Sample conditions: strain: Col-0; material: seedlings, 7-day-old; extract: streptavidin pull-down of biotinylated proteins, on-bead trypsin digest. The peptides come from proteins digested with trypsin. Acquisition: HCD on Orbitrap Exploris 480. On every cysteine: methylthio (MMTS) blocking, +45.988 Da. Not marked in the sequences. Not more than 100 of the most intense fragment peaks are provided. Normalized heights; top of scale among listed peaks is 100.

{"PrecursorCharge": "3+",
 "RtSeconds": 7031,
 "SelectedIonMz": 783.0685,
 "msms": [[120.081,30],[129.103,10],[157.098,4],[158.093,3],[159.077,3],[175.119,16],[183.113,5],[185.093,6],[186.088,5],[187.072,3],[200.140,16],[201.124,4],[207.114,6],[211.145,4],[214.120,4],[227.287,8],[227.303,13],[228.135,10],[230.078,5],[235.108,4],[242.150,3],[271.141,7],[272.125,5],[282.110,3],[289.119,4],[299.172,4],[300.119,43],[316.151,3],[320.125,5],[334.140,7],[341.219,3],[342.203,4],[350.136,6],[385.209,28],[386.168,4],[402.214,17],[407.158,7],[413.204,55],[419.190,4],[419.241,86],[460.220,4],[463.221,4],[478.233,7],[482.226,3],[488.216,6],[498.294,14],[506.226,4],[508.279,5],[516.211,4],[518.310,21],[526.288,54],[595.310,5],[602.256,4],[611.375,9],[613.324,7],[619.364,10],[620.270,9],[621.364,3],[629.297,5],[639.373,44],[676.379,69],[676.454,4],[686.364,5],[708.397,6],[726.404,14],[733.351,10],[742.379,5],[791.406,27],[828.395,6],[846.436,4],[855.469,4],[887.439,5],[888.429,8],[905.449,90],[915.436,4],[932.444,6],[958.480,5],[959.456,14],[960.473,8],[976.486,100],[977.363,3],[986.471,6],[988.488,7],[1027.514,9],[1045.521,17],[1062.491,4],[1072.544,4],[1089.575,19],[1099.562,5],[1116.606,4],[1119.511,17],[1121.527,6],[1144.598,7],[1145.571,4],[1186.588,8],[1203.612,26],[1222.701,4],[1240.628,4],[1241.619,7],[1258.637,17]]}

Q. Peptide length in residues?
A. Its length is 22 residues.

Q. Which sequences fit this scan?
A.
* PSDIILSFDGVNIANDGTVPFR - confident, 99%

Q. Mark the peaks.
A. 976.486 -> y9, 905.449 -> y8, 419.241 -> y3, 676.379 -> y6, 413.204 -> b4, 526.288 -> b5, 639.373 -> b6, 300.119 -> b3, 120.081 -> immonium F, 385.209 -> a4, 791.406 -> y7, 1203.612 -> y11, 518.310 -> y4, 1089.575 -> y10, 402.214 -> y3-NH3, 1045.521 -> b10, 1258.637 -> b12, 200.140 -> NI-CO internal, 175.119 -> y1, 498.294 -> a5, 959.456 -> y9-NH3, 726.404 -> b7, 228.135 -> NI internal, 1027.514 -> b10-H2O, 611.375 -> a6, 888.429 -> y8-NH3, 1186.588 -> y11-NH3, 407.158 -> SFDG internal, 1241.619 -> b12-NH3, 271.141 -> GVN internal, 1144.598 -> b11, 708.397 -> b7-H2O, 350.136 -> SFD internal, 207.114 -> SF-CO internal, 185.093 -> b2, 272.125 -> a3, 958.480 -> y9-H2O, 320.125 -> FDG internal, 183.113 -> LS-H2O internal, 887.439 -> y8-H2O, 508.279 -> b5-H2O, 230.078 -> ND internal, 186.088 -> AN internal, 214.120 -> VN internal, 235.108 -> SF internal, 299.172 -> NIA internal, 386.168 -> DGVN internal, 157.098 -> a2, 342.203 -> DII internal, 463.221 -> LSFD internal, 1240.628 -> b12-H2O, 855.469 -> b8-H2O, 1072.544 -> y10-NH3, 201.124 -> LS internal, 419.190 -> FDGV internal, 621.364 -> b6-H2O, 316.151 -> SDI internal, 159.077 -> GT internal, 158.093 -> y1-NH3, 282.110 -> b3-H2O

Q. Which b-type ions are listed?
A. b2, b3, b4, b5, b6, b7, b10, b11 and b12.

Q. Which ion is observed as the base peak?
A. The peak at m/z 976.486 belongs to y9, i.e. the last 9 residues (ANDGTVPFR), charge 1+.

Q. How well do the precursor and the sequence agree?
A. The calculated m/z equals 783.0691; accordingly, the error equals -0.8 ppm.